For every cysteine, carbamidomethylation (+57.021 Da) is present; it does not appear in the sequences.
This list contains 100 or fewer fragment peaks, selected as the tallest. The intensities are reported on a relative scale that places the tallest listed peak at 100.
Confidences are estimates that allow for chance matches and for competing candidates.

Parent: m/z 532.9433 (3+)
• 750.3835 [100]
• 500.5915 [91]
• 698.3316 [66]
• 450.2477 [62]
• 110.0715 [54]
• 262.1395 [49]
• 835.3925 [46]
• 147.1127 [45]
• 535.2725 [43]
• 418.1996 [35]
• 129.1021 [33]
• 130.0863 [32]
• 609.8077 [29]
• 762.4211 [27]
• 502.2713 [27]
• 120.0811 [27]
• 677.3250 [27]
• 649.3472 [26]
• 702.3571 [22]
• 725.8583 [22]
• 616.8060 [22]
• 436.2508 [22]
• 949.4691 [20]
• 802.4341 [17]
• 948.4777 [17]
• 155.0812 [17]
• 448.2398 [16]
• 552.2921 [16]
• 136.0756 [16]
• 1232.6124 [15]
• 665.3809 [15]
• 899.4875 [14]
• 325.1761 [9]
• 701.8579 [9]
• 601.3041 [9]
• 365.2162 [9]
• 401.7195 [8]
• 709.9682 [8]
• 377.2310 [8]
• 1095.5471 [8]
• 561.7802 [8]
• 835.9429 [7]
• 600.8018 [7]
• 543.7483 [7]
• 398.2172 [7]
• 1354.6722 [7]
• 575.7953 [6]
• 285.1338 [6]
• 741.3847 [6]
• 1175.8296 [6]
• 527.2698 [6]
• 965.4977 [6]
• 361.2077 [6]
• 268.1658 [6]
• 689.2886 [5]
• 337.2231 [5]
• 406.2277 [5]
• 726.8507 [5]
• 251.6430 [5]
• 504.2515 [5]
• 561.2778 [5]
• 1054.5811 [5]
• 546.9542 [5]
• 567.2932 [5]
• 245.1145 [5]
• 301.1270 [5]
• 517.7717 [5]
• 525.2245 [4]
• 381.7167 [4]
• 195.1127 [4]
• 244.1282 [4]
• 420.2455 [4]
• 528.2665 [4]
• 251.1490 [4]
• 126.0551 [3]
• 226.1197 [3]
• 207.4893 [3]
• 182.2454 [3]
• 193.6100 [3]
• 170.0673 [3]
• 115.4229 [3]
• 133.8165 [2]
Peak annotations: 147.11: y1, 262.14: y2, 361.21: y3, 448.24: y4, 535.27: y5, 698.33: y6, 835.39: y7, 418.20: y7(2+), 948.48: y8, 1095.55: y9, 1232.61: y10, 616.81: y10(2+), 701.86: y12(2+), 750.38: y13(2+), 500.59: y13(3+), 195.11: b2, 365.22: b4, 502.27: b5, 251.64: b5(2+), 649.35: b6, 325.18: b6(2+), 381.72: b7(2+), 899.49: b8, 450.25: b8(2+), 725.86: b13(2+), 129.10: y1-18, 130.09: y1-17, 244.13: y2-18, 245.11: y2-17, 741.38: y13-18(2+), 609.81: b11-18(2+), 337.22: a4, 527.27: parent-17(3+), 155.08: int PG, 251.15: int IH, 268.17: int PGI, 285.13: int HF, 301.13: int HY, 398.22: int IHF, 552.29: int PGIHF, 561.28: int FLHY, 665.38: int PGIHFL, 110.07: Imm-H, 120.08: Imm-F, 136.08: Imm-Y
Suggested sequence: PPGIHFLHYSSVDK (firm)
Modified residues: none
Precursor error: -1.0 ppm
Intensity explained: 78%
Protein match: Protein AAR2 homolog (AAR2, Q9Y312)
Location: 52-65
Protein's organism: Homo sapiens
Measured neutral mass: 1595.808 Da

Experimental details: The specimen is from Homo sapiens. The peptide ions were fragmented by HCD.